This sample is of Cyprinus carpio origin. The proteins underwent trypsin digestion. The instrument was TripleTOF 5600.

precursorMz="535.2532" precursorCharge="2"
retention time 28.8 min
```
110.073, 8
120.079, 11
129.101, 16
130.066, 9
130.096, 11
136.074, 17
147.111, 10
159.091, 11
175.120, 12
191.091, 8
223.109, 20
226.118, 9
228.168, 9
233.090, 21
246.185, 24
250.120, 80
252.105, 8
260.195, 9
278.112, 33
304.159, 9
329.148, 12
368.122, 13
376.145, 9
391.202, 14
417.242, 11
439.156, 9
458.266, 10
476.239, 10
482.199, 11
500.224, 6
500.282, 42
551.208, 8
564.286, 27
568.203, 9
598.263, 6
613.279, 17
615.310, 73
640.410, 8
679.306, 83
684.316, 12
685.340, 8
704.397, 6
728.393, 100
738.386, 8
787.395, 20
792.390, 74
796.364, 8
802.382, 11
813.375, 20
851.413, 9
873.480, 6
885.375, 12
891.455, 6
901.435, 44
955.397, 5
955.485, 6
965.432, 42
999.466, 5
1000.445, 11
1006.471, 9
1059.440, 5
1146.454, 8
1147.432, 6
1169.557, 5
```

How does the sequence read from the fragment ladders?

Since the precursor at m/z 535.2532 has charge 2+, its neutral mass is 1068.492 Da.

We read the y series from the C-terminus, starting from water plus a proton (19.018):
y1 175.120: +156.102 = R
y2 304.159: +129.039 = E
y3 417.242: +113.083 = L/I
y4 564.286: +147.044 = M(+15.99)
y5 679.306: +115.020 = D
y6 792.390: +113.084 = L/I
Subtracting the last y ion from MH+: 277.11 = possibly N + Y

From the N-terminus, the b series, with one proton (1.007) as its origin:
b2 278.112: +277.105 = possibly N + Y
b3 391.202: +113.090 = L/I

Putting the steps together: [277.105]LDM[Oxidation]LER. This is not a full sequence. I and L are not distinguished.

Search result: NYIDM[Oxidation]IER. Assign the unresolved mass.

Gap 277.105 -> NY (277.106)
Calculated mass 1068.491 Da; observed 1068.492 Da.

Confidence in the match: 0.99
What each peak is:
- y6-CH4SO, 728.39
- y5, 679.31
- a2, 250.12
- y6, 792.39
- y5-CH4SO, 615.31
- y4-CH4SO, 500.28
- b2, 278.11
- y4, 564.29
- Imm-Y, 136.07
- b3, 391.20
- y1, 175.12
- y3, 417.24
- y2, 304.16
- y7-CH4SO, 891.46